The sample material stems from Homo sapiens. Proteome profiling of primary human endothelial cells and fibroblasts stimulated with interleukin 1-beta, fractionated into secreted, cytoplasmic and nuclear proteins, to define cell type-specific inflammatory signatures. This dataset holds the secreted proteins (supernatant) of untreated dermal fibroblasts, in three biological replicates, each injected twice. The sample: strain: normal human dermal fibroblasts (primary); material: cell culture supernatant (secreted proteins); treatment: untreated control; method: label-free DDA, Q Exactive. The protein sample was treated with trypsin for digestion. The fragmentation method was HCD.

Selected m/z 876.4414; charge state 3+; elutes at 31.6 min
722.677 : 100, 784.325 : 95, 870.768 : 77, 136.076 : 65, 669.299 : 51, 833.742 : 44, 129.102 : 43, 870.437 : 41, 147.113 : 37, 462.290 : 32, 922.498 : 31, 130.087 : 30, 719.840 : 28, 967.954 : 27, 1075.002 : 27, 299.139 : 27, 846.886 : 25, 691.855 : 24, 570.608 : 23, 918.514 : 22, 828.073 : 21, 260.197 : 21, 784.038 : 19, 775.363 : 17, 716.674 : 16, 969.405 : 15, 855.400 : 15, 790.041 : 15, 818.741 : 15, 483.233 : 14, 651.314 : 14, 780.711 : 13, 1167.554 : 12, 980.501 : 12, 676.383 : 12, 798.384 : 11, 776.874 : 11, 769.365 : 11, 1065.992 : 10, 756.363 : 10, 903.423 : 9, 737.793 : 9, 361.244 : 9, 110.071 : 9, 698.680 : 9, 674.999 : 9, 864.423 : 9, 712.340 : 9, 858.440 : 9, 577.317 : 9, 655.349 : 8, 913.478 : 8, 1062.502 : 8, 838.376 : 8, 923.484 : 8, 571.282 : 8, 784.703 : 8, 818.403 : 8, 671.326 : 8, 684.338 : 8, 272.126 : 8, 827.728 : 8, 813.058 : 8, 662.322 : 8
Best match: YYRADDANVVRDRDLEVDTTLK
Estimated confidence: 99%
Mods: none; Chemical formula: C112H179N33O40; Monoisotopic mass: 2626.2987 Da; Precursor mass error: +1.4 ppm; Matched intensity: 59%; Bonds covered: 14 of 21; From protein: Collagen alpha-1(I) chain (COL1A1, P02452); Location: 1215-1236; Protein's organism: Homo sapiens; Residues the ladder does not order: Y1-R3, A4-D5, A7-N8, R13-D14, L15-E16
Assignments: b(6)+ 784.325, precursor-NH3+++ 870.768, immonium Y 136.076, b(5)+ 669.299, y(1)-H2O+ 129.102, precursor-H2O+++ 870.437, y(1)+ 147.113, y(4)+ 462.290, y(16)++ 922.498, y(1)-NH3+ 130.087, b(12)++ 719.840, b(16)-NH3++ 967.954, b(18)-NH3++ 1075.002, a(2)+ 299.139, b(14)-NH3++ 846.886, y(8)+ 918.514, y(2)+ 260.197, b(8)+ 969.405, b(14)++ 855.400, b(3)+ 483.233, b(10)+ 1167.554, y(6)+ 676.383, b(15)-NH3++ 903.423, y(3)+ 361.244, y(5)+ 577.317, y(16)-H2O++ 913.478, b(11)++ 662.322